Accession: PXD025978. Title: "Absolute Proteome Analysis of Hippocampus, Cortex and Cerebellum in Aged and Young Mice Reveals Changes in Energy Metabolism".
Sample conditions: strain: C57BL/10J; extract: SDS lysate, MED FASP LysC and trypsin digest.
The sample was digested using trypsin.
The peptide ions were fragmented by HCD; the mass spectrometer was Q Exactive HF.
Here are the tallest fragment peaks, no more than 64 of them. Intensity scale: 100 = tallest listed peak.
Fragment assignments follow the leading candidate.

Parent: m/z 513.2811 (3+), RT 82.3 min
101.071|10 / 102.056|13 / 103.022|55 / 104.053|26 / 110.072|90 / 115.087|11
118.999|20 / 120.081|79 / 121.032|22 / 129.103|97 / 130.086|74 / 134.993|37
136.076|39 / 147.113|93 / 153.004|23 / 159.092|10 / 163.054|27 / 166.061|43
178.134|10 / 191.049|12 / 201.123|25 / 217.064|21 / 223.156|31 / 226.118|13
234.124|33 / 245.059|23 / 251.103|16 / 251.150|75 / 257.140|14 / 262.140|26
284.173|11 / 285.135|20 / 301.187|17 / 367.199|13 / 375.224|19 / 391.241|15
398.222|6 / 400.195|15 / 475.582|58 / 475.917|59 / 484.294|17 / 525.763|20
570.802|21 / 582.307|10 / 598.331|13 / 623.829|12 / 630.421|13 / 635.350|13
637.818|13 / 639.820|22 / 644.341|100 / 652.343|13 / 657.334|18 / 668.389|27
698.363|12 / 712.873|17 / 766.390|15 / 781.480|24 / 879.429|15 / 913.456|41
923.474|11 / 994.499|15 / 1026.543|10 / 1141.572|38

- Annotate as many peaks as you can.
  147.113 y1+
262.140 y2+
375.224 y3+
766.390 y6+
570.802 y9++
644.341 y10++
712.873 y11++
475.582 y11+++
251.150 b2+
398.222 b3+
582.307 b9++
129.103 y1-H2O+
130.086 y1-NH3+
223.156 a2+
110.072 imm. H
120.081 imm. F
136.076 imm. Y
475.917 y11+++ M+1

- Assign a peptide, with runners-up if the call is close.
  * LHFAFRLYDLDK (prob. 90%)